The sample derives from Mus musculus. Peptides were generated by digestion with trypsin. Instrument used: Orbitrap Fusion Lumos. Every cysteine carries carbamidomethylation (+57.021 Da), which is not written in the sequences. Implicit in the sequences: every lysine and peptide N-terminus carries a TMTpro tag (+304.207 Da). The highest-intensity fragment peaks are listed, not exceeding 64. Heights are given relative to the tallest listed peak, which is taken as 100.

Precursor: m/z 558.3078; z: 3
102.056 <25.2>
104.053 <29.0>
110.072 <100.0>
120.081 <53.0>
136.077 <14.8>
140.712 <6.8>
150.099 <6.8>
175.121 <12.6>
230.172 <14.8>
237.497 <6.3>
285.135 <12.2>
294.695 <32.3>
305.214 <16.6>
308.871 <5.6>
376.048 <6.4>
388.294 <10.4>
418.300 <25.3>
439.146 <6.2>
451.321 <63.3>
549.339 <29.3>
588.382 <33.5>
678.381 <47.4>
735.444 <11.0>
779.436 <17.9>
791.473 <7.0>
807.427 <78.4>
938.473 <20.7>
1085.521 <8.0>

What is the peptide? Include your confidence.
#1 IMEEMFHK	99%

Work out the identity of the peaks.
102.056 (immonium E), 104.053 (immonium M), 110.072 (immonium H), 120.081 (immonium F), 285.135 (internal FH), 294.695 (y2++), 305.214 (tag ion), 418.300 (b1), 451.321 (y1), 549.339 (b2), 588.382 (y2), 678.381 (b3), 735.444 (y3), 779.436 (a4), 807.427 (b4), 938.473 (b5), 1085.521 (b6)

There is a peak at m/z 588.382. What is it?
The peak at m/z 588.382 belongs to y2, i.e. the last 2 residues (HK), charge 1+.

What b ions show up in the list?
b1, b2, b3, b4, b5 and b6.

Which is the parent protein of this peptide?
Voltage-dependent calcium channel subunit alpha-2/delta-3 (Cacna2d3, Q9Z1L5), residues 94 to 101.

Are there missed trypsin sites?
No missed sites.